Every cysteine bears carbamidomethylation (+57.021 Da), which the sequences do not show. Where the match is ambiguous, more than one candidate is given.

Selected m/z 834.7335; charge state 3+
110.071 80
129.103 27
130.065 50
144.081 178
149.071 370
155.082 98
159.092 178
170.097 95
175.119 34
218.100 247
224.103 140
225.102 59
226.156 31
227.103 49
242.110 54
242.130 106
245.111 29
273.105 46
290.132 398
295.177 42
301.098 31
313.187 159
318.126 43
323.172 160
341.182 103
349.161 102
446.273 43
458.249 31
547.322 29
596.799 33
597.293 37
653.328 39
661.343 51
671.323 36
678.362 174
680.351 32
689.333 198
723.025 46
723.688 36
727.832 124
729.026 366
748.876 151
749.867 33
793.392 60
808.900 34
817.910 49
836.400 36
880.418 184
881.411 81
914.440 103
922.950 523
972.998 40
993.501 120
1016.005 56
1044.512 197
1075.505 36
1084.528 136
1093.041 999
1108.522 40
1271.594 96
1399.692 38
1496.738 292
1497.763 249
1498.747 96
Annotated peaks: 175.12 = y1, 446.27 = y4, 547.32 = y5, 678.36 = y6, 793.39 = y7, 880.42 = y8, 993.50 = y9, 1108.52 = y10, 1271.59 = y11, 1399.69 = y12, 1496.74 = y13, 748.88 = y13 2+, 922.95 = y16 2+, 1016.01 = y18 2+, 1044.51 = y19 2+, 1093.04 = y20 2+, 729.03 = y20 3+, 318.13 = b2, 661.34 = y6-NH3, 808.90 = y14-NH3 2+, 914.44 = y16-NH3 2+, 1084.53 = y20-NH3 2+, 689.33 = b12-NH3 2+, 290.13 = a2, 155.08 = int. PG, 226.16 = int. PK, 341.18 = int. PGSV, 349.16 = int. PNH, 110.07 = Imm-H, 159.09 = Imm-W
Candidate: WMPGSVPNHPKYDISDMTSIAR, 99%
Modified residues: none
Error: -1.8 ppm
Matched intensity: 63%
Cleavages seen: 15 of 21
Protein match: Beta-1,3-galactosyl-O-glycosyl-glycoprotein beta-1,6-N-acetylglucosaminyltransferase 3 (GCNT3, O95395)
Taxon: Homo sapiens
Neutral mass: 2501.179 Da

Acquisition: Species sampled: Homo sapiens. enzyme=trypsin. The fragmentation method was HCD.